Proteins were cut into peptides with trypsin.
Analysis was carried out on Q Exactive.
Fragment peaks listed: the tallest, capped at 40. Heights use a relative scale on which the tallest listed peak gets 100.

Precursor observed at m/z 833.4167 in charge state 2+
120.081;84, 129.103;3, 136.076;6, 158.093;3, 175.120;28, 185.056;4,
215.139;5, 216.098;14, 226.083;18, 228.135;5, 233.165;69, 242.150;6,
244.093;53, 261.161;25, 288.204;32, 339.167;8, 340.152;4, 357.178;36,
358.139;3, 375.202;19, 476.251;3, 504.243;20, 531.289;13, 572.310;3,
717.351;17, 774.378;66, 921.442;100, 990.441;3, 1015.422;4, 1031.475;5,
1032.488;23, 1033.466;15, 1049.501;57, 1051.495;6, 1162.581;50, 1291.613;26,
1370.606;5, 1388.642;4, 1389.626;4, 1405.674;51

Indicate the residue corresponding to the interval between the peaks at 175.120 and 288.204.
Observed 113.084, residue mass 113.084, matched to leucine or isoleucine (L/I).

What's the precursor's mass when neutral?
1664.819 Da, which is the difference m/z − 1.00728 multiplied by 2.

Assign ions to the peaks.
175.120 y1, 288.204 y2, 531.289 y4, 717.351 y6, 774.378 y7, 921.442 y8, 1049.501 y9, 1162.581 y10, 1291.613 y11, 1405.674 y12, 261.161 b2, 375.202 b3, 504.243 b4, 158.093 y1-NH3, 1031.475 y9-H2O, 1032.488 y9-NH3, 1388.642 y12-NH3, 233.165 a2, 476.251 a4, 216.098 NE-CO internal, 226.083 NE-H2O internal, 228.135 IN internal, 242.150 LQ internal, 244.093 NE internal, 339.167 INE-H2O internal, 357.178 INE internal, 358.139 GGEN internal, 120.081 immonium F

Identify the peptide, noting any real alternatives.
FINELQFGGENEIR
Assignment confidence: near certain, 99%

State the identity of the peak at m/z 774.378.
m/z 774.378 is assigned as y7, that is, the last 7 residues (GGENEIR), charge 1+.